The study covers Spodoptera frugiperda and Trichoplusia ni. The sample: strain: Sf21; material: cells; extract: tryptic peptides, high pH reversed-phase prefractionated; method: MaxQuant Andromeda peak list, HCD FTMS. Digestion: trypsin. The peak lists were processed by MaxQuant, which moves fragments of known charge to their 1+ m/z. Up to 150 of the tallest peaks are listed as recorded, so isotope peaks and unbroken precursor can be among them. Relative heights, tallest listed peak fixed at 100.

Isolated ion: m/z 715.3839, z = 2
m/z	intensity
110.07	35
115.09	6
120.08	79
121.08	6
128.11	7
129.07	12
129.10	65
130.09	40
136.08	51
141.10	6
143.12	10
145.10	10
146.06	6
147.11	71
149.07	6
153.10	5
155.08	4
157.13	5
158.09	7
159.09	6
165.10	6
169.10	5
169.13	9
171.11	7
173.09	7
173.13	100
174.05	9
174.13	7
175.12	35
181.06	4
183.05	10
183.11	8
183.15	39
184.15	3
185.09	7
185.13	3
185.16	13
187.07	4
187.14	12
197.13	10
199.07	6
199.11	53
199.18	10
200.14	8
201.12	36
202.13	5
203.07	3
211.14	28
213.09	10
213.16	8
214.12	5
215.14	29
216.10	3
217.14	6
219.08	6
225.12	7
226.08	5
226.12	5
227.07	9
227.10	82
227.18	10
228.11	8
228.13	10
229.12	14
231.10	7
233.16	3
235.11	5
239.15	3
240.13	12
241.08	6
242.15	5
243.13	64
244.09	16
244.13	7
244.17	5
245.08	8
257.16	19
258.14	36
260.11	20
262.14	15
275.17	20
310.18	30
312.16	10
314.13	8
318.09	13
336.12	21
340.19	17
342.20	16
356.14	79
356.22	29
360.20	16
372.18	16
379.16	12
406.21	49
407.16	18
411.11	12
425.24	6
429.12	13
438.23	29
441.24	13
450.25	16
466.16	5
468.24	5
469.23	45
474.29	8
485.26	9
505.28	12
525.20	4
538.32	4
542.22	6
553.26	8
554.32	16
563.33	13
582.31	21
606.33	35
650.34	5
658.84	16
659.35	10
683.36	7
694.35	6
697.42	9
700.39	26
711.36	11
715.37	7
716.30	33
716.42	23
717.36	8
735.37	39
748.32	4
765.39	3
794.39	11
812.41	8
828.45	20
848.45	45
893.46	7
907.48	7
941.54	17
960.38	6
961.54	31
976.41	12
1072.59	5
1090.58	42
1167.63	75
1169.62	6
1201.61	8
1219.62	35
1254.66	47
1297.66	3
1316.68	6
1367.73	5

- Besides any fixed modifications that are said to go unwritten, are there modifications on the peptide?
  None to report.

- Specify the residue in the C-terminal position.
  That is lysine (K).

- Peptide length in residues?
  Length: 12 residues.

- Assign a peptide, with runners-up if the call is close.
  {"LPEELLETVMQK": "99%"}

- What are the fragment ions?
  129.10 y1-H2O+, 130.09 y1-NH3+, 147.11 y1+, 183.15 a2+, 184.15 a2+ 13C, 211.14 b2+, 257.16 y2-H2O+, 258.14 y2-NH3+, 275.17 y2+, 340.19 b3+, 356.14 int(PEE), 356.22 int(ELL), 372.18 int(EEL), 406.21 y3+, 441.24 a4+, 469.23 b4+, 485.26 int(EELL), 505.28 y4+, 582.31 b5+, 606.33 y5+, 658.84 y11++, 711.36 int(PEELLE), 717.36 y6-H2O+, 735.37 y6+, 848.45 y7+, 907.48 b8-H2O+, 961.54 y8+, 1090.58 y9+, 1201.61 y10-H2O+, 1219.62 y10+, 1316.68 y11+

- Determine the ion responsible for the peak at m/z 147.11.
  The peak at m/z 147.11 belongs to y1+, i.e. the last residue (K), charge 1+.

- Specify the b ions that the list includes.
  b2, b3, b4 and b5.